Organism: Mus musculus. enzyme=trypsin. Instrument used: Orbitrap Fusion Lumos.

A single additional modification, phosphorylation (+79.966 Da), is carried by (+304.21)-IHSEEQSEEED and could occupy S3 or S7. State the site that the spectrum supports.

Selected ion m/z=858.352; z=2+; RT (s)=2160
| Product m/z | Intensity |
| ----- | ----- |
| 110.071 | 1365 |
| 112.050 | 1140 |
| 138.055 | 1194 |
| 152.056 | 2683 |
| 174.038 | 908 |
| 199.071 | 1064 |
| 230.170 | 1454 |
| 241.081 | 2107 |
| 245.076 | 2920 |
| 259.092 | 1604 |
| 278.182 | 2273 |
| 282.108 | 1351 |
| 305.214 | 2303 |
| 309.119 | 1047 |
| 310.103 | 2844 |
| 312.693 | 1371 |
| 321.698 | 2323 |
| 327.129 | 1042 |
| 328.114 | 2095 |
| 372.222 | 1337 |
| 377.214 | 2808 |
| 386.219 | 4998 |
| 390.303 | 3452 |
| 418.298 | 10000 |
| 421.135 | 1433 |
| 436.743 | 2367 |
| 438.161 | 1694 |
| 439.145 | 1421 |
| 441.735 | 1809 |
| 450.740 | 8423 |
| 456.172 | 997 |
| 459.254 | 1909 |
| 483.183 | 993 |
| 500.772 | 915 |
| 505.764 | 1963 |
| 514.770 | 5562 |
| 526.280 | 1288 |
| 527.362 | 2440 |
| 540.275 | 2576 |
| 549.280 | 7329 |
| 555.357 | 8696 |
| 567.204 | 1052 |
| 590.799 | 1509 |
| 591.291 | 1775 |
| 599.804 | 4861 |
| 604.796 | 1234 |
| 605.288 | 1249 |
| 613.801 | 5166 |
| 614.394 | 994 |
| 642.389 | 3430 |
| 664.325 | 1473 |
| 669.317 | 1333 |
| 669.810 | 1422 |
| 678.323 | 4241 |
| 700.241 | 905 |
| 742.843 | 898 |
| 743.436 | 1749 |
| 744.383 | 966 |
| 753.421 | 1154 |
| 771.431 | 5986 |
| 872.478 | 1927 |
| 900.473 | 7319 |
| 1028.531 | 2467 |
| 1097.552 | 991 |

The residue carrying it is S7: (+304.21)-IHSEEQS(+79.97)EEED. What is seen for b5++ at 450.740, b4 at 771.431 and b5 at 900.473 fits S7 and does not fit S3.

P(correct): 99%
Assignments: 418.298 b1, 555.357 b2, 642.389 b3, 771.431 b4, 900.473 b5, 450.740 b5++, 1028.531 b6, 514.770 b6++, 245.076 y2-H2O, 753.421 b4-H2O, 441.735 b5-H2O++, 505.764 b6-H2O++, 1097.552 b7-H3PO4, 549.280 b7-H3PO4++, 613.801 b8-H3PO4++, 678.323 b9-H3PO4++, 742.843 b10-H3PO4++, 390.303 a1, 527.362 a2, 614.394 a3, 743.436 a4, 872.478 a5, 241.081 EE-H2O internal, 259.092 EE internal, 483.183 HSEE internal, 110.071 imm(H), 305.214 intact tag